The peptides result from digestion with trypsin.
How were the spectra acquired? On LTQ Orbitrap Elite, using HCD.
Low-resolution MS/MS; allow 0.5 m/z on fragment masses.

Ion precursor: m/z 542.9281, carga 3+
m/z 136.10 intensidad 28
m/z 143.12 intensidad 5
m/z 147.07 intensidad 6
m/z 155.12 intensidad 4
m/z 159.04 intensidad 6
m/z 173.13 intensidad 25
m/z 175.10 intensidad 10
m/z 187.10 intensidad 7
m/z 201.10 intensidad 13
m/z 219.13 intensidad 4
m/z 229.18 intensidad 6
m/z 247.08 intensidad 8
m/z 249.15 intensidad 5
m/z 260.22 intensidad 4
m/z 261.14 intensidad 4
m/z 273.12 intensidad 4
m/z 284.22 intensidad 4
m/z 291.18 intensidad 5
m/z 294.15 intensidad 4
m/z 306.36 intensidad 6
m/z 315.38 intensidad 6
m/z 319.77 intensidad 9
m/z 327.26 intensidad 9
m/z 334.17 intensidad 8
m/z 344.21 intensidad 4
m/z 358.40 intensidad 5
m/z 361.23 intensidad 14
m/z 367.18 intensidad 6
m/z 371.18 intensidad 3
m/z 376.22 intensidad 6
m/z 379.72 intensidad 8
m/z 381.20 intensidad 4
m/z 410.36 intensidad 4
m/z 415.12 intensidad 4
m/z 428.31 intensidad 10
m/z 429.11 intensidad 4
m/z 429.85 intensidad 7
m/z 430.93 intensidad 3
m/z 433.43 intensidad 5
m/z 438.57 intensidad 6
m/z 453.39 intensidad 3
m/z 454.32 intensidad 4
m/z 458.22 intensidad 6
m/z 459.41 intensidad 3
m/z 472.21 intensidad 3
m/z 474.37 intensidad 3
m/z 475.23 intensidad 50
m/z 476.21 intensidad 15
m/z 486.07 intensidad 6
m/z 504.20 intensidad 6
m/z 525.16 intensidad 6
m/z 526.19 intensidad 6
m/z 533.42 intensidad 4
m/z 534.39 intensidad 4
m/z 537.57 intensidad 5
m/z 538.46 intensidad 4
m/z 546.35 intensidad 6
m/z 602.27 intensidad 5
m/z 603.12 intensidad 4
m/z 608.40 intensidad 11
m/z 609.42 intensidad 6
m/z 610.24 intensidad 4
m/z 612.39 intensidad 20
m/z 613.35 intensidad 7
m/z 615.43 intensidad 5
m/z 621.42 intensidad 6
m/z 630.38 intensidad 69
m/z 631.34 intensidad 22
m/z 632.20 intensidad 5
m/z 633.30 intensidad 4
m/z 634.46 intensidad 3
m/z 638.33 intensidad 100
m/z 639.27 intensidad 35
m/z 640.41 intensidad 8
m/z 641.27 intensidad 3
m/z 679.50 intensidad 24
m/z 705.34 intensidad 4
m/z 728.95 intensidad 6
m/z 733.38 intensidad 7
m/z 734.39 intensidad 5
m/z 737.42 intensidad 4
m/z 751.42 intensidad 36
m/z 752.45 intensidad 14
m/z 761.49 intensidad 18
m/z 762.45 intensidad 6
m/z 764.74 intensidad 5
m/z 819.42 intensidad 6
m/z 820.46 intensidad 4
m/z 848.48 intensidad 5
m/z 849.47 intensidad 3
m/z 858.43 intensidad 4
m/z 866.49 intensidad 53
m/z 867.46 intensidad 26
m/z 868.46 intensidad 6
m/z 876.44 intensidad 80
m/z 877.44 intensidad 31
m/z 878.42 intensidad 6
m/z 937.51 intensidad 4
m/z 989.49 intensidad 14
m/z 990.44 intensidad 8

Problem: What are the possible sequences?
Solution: RGLTDSMDLYNWR
How sure: 99%
Other contenders: -

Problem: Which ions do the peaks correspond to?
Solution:
* 136.10 = imm Y
* 159.04 = imm W
* 175.10 = y1
* 319.77 = y4²⁺
* 327.26 = b3
* 361.23 = y2
* 428.31 = b4
* 429.11 = b4 M+1
* 475.23 = y3
* 476.21 = y3 M+1
* 612.39 = b6-H2O
* 630.38 = b6
* 631.34 = b6 M+1
* 638.33 = y4
* 639.27 = y4 M+1
* 751.42 = y5
* 752.45 = y5 M+1
* 761.49 = b7
* 762.45 = b7 M+1
* 866.49 = y6
* 867.46 = y6 M+1
* 876.44 = b8
* 877.44 = b8 M+1
* 989.49 = b9
* 990.44 = b9 M+1

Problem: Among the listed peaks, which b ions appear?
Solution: b3, b4, b6, b7, b8 and b9.

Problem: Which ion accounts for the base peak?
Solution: The identity of the m/z 638.33 peak is y4: the last 4 residues (YNWR), charge 1+.